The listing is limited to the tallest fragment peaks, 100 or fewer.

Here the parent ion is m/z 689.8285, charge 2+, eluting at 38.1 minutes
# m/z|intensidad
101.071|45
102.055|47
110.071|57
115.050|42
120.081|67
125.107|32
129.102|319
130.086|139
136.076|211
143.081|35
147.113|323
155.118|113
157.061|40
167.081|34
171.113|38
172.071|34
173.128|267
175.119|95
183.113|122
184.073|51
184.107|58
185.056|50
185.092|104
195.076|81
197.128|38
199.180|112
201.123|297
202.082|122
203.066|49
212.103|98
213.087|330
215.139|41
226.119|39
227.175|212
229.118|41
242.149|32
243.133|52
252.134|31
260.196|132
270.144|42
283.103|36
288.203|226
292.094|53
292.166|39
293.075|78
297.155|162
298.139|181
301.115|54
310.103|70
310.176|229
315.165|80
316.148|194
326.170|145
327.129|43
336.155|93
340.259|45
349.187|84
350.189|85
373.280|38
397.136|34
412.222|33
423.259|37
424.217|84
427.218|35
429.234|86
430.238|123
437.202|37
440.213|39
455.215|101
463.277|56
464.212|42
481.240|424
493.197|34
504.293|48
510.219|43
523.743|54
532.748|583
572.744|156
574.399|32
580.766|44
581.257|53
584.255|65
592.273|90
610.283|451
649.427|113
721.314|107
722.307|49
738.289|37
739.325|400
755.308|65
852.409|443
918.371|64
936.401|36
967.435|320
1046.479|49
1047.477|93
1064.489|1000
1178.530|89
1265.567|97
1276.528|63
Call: LSNPDLEEGNYK
How sure: 99%
Modifications: none; Monoisotopic mass: 1377.6412 Da; Error: +0.9 ppm; Bonds covered: 11 of 11; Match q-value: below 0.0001; Observed mass: 1377.642 Da; Order not fixed by the main ion series: none
Fragment annotation: 102.06 = immonium E, 129.10 = y_1-18, 130.09 = y_1-17, 136.08 = immonium Y, 147.11 = y_1, 172.07 = int. GN, 173.13 = a_2, 183.11 = b_2-18, 184.07 = int. SN-18, 184.11 = int. NP-28, 185.09 = int. PD-28, 201.12 = b_2, 202.08 = int. SN, 212.10 = int. NP, 213.09 = int. PD, 215.14 = int. LE-28, 229.12 = int. DL, 243.13 = int. LE, 283.10 = int. EGN-18, 292.17 = y_2-18, 297.16 = b_3-18, 298.14 = b_3-17, 301.12 = int. EGN, 310.18 = y_2, 315.17 = b_3, 326.17 = int. PDL, 327.13 = int. NPD, 412.22 = b_4, 424.22 = y_3, 440.21 = int. NPDL, 455.22 = int. PDLE, 464.21 = y_4-17, 481.24 = y_4, 510.22 = b_5-17, 523.74 = y_9-18^2, 532.75 = y_9^2, 580.77 = y_10-18^2, 581.26 = y_10-17^2, 584.26 = int. PDLEE, 592.27 = y_5-18, 610.28 = y_5, 721.31 = y_6-18, 739.33 = y_6, 852.41 = y_7, 967.44 = y_8, 1046.48 = y_9-18, 1064.49 = y_9, 1178.53 = y_10, 1265.57 = y_11

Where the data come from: The material is from Drosophila melanogaster. Proteins were digested with trypsin. Fragment spectra were generated by HCD and measured on Q Exactive.